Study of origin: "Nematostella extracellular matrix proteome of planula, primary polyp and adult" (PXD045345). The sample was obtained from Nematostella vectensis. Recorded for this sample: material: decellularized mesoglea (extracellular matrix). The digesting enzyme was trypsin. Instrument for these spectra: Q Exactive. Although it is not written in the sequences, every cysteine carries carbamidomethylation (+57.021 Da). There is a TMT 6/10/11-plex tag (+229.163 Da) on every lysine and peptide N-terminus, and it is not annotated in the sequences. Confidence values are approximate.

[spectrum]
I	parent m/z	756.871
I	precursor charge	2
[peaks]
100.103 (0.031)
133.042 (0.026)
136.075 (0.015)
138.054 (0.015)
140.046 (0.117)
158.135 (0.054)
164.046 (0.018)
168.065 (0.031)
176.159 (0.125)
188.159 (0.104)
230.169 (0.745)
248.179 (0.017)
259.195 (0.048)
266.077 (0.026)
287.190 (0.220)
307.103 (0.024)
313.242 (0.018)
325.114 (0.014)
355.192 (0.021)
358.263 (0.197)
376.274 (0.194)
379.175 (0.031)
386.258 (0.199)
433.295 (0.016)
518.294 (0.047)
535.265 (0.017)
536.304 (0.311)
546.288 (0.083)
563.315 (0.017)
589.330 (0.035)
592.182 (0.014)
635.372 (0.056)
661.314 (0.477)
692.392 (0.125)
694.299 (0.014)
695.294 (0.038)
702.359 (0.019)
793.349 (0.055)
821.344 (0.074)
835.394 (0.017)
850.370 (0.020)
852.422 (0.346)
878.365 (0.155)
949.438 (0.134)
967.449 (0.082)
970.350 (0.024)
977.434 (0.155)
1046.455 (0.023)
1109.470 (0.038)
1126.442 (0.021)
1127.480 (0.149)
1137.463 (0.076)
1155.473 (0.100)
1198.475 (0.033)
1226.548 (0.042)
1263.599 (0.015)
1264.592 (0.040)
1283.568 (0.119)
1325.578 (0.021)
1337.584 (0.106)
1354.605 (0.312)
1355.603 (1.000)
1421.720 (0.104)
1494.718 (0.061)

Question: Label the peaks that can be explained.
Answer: 376.27 = y1; 536.30 = y2; 635.37 = y3; 692.39 = y4; 852.42 = y5; 967.45 = y6; 1127.48 = y7; 1226.55 = y8; 287.19 = b1; 386.26 = b2; 546.29 = b3; 661.31 = b4; 821.34 = b5; 878.37 = b6; 977.43 = b7; 1137.46 = b8; 835.39 = y5-NH3; 949.44 = y6-H2O; 1109.47 = y7-H2O; 259.20 = a1; 358.26 = a2; 518.29 = a3; 793.35 = a5; 850.37 = a6; 133.04 = imm. C(cam); 230.17 = tag ion

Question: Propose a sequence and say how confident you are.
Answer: GVCDCGVCK (secure)

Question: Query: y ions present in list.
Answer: y1, y2, y3, y4, y5, y6, y7 and y8.

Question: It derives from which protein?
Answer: Integrin beta (NEMVEDRAFT_v1g91193, A7RRW0), residues 526 to 534.

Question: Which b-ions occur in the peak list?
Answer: b1, b2, b3, b4, b5, b6, b7 and b8.